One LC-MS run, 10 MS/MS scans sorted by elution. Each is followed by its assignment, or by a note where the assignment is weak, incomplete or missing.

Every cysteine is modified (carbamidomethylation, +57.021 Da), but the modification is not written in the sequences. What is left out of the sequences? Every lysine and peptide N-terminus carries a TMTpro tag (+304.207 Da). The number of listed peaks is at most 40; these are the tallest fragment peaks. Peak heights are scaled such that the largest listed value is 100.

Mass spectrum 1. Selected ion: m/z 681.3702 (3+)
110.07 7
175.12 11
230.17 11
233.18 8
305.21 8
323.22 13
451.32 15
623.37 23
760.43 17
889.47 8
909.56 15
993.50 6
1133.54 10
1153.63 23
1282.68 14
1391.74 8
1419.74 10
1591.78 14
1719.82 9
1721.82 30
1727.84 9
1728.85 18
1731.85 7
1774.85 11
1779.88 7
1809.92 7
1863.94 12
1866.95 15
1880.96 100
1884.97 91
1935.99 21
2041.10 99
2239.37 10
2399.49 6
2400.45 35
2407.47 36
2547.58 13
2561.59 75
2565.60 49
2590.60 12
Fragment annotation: 451.32 (y1 +K), 623.37 (y3 +GD), 760.43 (y4 +H), 889.47 (y5 +E), 1133.54 (y7 +ED), 909.56 (b3 +KGD), 1153.63 (b5 +ED), 1282.68 (b6 +E), 1419.74 (b7 +H), 1591.78 (b9 +GD), 1391.74 (a7), 110.07 (imm. H), 305.21 (tag ion)
Match: KGDEDEHGDK 99%
Molecular formula: C68[13C]21H143N17[15N]6O30 | Precursor error: -0.5 ppm | Intensity explained: 19%

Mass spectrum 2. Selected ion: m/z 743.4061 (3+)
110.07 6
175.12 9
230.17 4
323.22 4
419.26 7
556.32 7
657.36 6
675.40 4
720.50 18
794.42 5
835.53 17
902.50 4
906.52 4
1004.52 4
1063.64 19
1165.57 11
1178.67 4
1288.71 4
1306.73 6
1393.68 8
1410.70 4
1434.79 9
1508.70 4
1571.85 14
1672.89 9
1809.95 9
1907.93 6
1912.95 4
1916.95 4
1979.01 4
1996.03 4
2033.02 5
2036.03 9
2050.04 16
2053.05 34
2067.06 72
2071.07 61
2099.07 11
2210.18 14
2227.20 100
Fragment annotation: 175.12 (y1 +R), 720.50 (y3 +LK), 835.53 (y4 +D), 1063.64 (y6 +ID), 1178.67 (y7 +D), 1306.73 (y8 +Q), 1434.79 (y9 +Q), 1571.85 (y10 +H), 1672.89 (y11 +T), 1809.95 (y12 +H), 419.26 (b1 +N), 556.32 (b2 +H), 657.36 (b3 +T), 794.42 (b4 +H), 1165.57 (b7 +QQD), 1393.68 (b9 +ID), 1508.70 (b10 +D), 1288.71 (y8-H2O), 110.07 (imm. H)
Match: NHTHQQDIDDLKR 50% or NHTHQQDLDDLKR 50%

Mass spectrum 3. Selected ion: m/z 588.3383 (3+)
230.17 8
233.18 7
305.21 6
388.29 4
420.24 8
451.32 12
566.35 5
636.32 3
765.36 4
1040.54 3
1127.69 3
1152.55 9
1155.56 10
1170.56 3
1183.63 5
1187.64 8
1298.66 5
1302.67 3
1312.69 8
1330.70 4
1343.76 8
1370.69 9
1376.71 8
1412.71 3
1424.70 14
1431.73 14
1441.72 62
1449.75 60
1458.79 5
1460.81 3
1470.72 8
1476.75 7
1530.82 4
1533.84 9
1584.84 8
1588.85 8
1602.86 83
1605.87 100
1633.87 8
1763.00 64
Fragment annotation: 451.32 (y1 +K), 566.35 (y2 +D), 1127.69 (y4 +EK), 1343.76 (y6 +SE), 420.24 (b1 +D), 636.32 (b3 +SE), 765.36 (b4 +E), 1312.69 (b6 +KD), 1763.00 (precursor), 305.21 (tag ion)
Match: DSEEKDK 90%
Molecular formula: C57[13C]21H130N12[15N]6O26 | Precursor error: +0.0 ppm | Intensity explained: 20%

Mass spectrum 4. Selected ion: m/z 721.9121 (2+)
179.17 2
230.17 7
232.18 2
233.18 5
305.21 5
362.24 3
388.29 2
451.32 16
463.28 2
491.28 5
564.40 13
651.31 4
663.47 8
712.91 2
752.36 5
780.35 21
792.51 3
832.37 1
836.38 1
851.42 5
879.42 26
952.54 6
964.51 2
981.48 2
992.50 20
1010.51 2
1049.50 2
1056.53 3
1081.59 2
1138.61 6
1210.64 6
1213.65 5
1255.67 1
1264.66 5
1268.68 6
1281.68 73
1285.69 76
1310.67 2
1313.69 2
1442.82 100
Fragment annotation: 451.32 (y1 +K), 564.40 (y2 +L), 663.47 (y3 +V), 792.51 (y4 +E), 952.54 (y5 +C), 1081.59 (y6 +E), 362.24 (b1 +G), 491.28 (b2 +E), 651.31 (b3 +C), 780.35 (b4 +E), 879.42 (b5 +V), 992.50 (b6 +L), 463.28 (a2), 752.36 (a4), 851.42 (a5), 964.51 (a6), 712.91 (precursor-H2O²⁺), 1442.82 (precursor), 305.21 (tag ion)
Match: GECEVLK 99%
Molecular formula: C50[13C]14H109N11[15N]4O19S | Precursor error: +0.0 ppm | Intensity explained: 54%

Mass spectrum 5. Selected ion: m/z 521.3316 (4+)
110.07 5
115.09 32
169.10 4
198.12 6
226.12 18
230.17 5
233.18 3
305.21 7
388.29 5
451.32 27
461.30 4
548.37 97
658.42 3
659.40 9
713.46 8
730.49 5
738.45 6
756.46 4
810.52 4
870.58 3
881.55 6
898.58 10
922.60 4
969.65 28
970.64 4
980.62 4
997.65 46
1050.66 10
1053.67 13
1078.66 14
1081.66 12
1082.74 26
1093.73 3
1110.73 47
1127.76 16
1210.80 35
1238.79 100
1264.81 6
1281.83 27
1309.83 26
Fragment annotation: 451.32 (y1 +K), 548.37 (y2 +P), 461.30 (b2 +GV), 730.49 (b4 +LR), 898.58 (b6 +PA), 997.65 (b7 +V), 1110.73 (b8 +L), 1238.79 (b9 +Q), 1309.83 (b10 +A), 658.42 (y3-H2O), 659.40 (y3-NH3), 756.46 (y4-NH3), 713.46 (b4-NH3), 810.52 (b5-NH3), 881.55 (b6-NH3), 980.62 (b7-NH3), 870.58 (a6), 969.65 (a7), 1082.74 (a8), 1210.80 (a9), 1281.83 (a10), 169.10 (internal PA), 198.12 (internal PQ-CO), 226.12 (internal PQ), 305.21 (tag ion)
Match: GVLRPAVLQAPQPK 99%
Molecular formula: C83[13C]14H166N22[15N]4O23 | Precursor error: +0.1 ppm | Intensity explained: 80%

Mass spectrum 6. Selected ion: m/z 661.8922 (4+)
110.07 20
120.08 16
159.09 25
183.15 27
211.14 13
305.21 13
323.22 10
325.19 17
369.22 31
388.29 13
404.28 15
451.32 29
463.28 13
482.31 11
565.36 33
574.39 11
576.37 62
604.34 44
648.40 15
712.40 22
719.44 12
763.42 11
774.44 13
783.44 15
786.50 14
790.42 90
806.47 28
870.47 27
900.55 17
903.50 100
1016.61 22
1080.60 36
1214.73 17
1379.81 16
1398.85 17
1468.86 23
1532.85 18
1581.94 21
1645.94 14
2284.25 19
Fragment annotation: 482.31 (y4), 1532.85 (y10), 1645.94 (y11 +I), 463.28 (b2 +GT), 576.37 (b3 +L), 786.50 (b5 +PL), 900.55 (b6 +N), 1468.86 (y10-CH4SO), 1581.94 (y11-CH4SO), 305.21 (tag ion)
Match: GTLPLNVIQM(ox)SQQKPLPR 90%
Molecular formula: C105[13C]14H204N28[15N]4O32S | Precursor error: +0.2 ppm | Intensity explained: 21%

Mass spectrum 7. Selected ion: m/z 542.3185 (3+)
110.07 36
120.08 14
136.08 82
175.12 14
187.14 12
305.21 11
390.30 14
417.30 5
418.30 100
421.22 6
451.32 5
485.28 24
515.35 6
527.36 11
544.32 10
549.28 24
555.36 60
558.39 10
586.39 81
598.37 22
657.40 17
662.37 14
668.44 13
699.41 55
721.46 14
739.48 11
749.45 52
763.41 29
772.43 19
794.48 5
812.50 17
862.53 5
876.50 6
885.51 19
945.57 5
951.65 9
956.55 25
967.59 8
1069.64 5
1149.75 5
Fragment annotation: 175.12 (y1 +R), 421.22 (y3 +M(ox)V), 549.28 (y4 +Q), 662.37 (y5 +I), 763.41 (y6 +T), 876.50 (y7 +L), 418.30 (b1 +L), 515.35 (b2 +P), 586.39 (b3 +A), 749.45 (b4 +Y), 862.53 (b5 +L), 485.28 (y4-CH4SO), 598.37 (y5-CH4SO), 699.41 (y6-CH4SO), 812.50 (y7-CH4SO), 945.57 (b6-H2O), 390.30 (a1), 558.39 (a3), 721.46 (a4), 136.08 (imm. Y), 305.21 (tag ion)
Match: LPAYLTIQM(ox)VR 99%
Molecular formula: C68[13C]7H126N16[15N]2O19S | Precursor error: -0.4 ppm | Intensity explained: 67%

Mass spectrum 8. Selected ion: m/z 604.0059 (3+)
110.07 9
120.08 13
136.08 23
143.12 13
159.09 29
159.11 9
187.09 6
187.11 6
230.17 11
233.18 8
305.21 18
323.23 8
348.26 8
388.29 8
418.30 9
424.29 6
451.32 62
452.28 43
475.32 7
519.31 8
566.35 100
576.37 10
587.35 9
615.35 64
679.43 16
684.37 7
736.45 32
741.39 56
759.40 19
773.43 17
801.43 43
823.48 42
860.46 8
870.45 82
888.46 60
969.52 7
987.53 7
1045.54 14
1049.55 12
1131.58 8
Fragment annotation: 451.32 (y1 +K), 566.35 (y2 +D), 679.43 (y3 +L), 736.45 (y4 +G), 823.48 (y5 +S), 452.28 (b1 +F), 615.35 (b2 +Y), 801.43 (b3 +W), 888.46 (b4 +S), 987.53 (b5 +V), 1131.58 (b7 +SG), 870.45 (b4-H2O), 969.52 (b5-H2O), 424.29 (a1), 587.35 (a2), 773.43 (a3), 860.46 (a4), 159.11 (internal SV-CO), 187.11 (internal SV), 120.08 (imm. F), 136.08 (imm. Y), 159.09 (imm. W), 305.21 (tag ion)
Match: FYWSVSGLDK 99%
Molecular formula: C74[13C]14H130N14[15N]4O22 | Precursor error: +0.0 ppm | Intensity explained: 77%

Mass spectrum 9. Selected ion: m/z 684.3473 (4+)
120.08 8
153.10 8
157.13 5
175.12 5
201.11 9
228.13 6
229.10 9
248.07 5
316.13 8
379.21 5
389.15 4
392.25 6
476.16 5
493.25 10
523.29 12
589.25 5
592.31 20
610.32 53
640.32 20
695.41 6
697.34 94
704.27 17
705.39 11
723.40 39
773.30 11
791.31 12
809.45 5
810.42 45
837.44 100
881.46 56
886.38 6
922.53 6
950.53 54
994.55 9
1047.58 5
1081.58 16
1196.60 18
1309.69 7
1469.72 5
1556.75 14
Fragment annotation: 175.12 (y1 +R), 379.21 (y3 +FG), 493.25 (y4 +N), 640.32 (y5 +F), 697.34 (y6 +G), 810.42 (y7 +L), 881.46 (y8 +A), 994.55 (y9 +I), 1081.58 (y10 +S), 1196.60 (y11 +D), 1309.69 (y12 +L), 1469.72 (y13 +C), 1556.75 (y14 +S), 392.25 (b1 +S), 523.29 (b2 +M), 610.32 (b3 +S), 723.40 (b4 +I), 837.44 (b5 +N), 950.53 (b6 +L), 1047.58 (b7 +P), 592.31 (b3-H2O), 705.39 (b4-H2O), 695.41 (a4), 809.45 (a5), 922.53 (a6), 201.11 (internal PM-CO), 228.13 (internal IN), 229.10 (internal PM), 248.07 (internal SC), 316.13 (internal PMS), 389.15 (internal CLD), 476.16 (internal PMSC), 589.25 (internal PMSCL), 704.27 (internal PMSCLD), 120.08 (imm. F)
Match: SMSINLPMSCLDSIALGFNFGR 99%
Molecular formula: C113[13C]7H193N29[15N]2O35S3 | Precursor error: -0.4 ppm | Intensity explained: 94%

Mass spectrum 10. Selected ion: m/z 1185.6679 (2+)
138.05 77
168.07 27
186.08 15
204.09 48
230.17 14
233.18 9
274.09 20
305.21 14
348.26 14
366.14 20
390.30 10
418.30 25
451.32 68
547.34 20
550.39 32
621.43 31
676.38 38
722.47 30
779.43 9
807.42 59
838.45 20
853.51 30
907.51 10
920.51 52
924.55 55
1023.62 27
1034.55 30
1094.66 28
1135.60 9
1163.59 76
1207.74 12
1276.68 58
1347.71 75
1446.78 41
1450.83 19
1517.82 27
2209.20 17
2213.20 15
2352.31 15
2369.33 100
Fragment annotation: 451.32 (y1 +K), 550.39 (y2 +V), 621.43 (y3 +A), 722.47 (y4 +T), 853.51 (y5 +M), 924.55 (y6 +A), 1023.62 (y7 +V), 1094.66 (y8 +A), 1207.74 (y9 +L), 1450.83 (y11 +NE), 418.30 (b1 +L), 547.34 (b2 +E), 676.38 (b3 +E), 807.42 (b4 +M), 920.51 (b5 +I), 1034.55 (b6 +N), 1163.59 (b7 +E), 1276.68 (b8 +L), 1347.71 (b9 +A), 1446.78 (b10 +V), 1517.82 (b11 +A), 390.30 (a1), 779.43 (a4), 1135.60 (a7), 305.21 (tag ion)
Match: LEEMINELAVAMTAVK 99%
Molecular formula: C92[13C]14H182N20[15N]4O31S2 | Precursor error: +0.7 ppm | Intensity explained: 67%

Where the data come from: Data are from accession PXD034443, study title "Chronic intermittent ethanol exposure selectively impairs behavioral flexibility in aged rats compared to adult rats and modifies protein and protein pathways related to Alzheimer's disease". The sample under study is from Rattus norvegicus. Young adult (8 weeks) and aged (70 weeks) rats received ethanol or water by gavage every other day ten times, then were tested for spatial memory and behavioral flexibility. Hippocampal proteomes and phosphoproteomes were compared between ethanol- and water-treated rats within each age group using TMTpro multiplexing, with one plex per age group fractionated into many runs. Recorded for this sample: material: hippocampus; time: aged (70 weeks old at start); tmt mix: ethanol gavage and water gavage rats; fraction: 19. The enzyme used for digestion was trypsin. The instrument in this experiment was Q Exactive HF.